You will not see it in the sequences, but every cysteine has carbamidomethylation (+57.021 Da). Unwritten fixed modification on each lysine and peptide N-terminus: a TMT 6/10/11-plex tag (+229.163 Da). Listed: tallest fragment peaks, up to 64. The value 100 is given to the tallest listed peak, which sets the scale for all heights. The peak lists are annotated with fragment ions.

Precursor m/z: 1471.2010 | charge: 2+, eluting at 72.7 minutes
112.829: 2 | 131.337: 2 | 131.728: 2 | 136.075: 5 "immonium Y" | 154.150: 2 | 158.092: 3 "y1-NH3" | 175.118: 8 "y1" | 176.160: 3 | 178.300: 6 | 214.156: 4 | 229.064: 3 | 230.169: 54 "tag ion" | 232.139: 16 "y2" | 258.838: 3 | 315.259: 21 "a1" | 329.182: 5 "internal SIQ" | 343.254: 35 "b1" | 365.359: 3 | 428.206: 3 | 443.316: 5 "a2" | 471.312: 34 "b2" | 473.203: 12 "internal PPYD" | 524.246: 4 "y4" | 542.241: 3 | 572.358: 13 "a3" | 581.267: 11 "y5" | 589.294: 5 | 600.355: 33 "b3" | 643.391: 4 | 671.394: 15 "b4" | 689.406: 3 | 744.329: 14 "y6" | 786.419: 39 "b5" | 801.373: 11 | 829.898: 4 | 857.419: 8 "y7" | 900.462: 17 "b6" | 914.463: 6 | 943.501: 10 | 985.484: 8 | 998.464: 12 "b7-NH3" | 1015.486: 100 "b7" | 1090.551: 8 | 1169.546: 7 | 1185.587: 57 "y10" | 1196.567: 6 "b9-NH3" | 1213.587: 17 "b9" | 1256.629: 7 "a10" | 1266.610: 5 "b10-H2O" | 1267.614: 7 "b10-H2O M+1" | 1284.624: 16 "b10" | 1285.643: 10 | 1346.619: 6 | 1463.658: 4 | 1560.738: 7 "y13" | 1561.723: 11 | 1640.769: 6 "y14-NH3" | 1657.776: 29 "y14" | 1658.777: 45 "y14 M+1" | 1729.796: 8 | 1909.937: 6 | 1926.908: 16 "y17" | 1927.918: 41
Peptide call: IQEADNDPTAPPYDSIQIYGYEGR [confident, 99%]
Modified residues: only the fixed ones
Molecular formula: C127[13C]4H194N31[15N]O45
Intensity explained: 78%
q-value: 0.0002
Measured neutral mass: 2940.387 Da

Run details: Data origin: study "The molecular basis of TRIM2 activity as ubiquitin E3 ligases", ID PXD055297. Organisms in this study: Homo sapiens and Mus musculus. The sample: method: TMT isobaric labelling, high pH reversed-phase fractionation, nanoLC-MS/MS DDA; fraction: fraction 7. The protease here was trypsin. The method of fragmentation was HCD.